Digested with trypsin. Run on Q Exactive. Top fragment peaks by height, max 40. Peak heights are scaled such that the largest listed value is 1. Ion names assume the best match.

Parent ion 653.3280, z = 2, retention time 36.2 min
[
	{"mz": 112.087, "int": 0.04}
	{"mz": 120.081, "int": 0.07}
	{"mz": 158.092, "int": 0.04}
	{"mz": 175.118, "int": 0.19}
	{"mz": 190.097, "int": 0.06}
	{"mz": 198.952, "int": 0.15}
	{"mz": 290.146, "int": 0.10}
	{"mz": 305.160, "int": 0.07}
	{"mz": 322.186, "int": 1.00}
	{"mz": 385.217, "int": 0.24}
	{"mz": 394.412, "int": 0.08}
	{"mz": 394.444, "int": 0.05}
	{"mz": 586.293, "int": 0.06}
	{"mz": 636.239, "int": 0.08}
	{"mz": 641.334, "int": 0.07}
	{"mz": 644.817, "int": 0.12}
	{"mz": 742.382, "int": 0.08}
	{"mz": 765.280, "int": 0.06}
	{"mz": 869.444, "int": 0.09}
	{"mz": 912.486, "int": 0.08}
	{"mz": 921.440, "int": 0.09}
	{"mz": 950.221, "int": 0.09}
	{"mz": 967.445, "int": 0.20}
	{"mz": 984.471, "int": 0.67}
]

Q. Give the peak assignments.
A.
175.118: y1+ +R
322.186: y2+ +F
921.440: y7+
385.217: b3+ +RLD
641.334: b5+ +QQ
869.444: b7+ +VE
984.471: b8+ +D
158.092: y1-NH3+
305.160: y2-NH3+
967.445: b8-NH3+
644.817: precursor-NH3++
112.087: immonium R-NH3
120.081: immonium F

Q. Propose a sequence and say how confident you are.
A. RLDQQVEDFR, very strong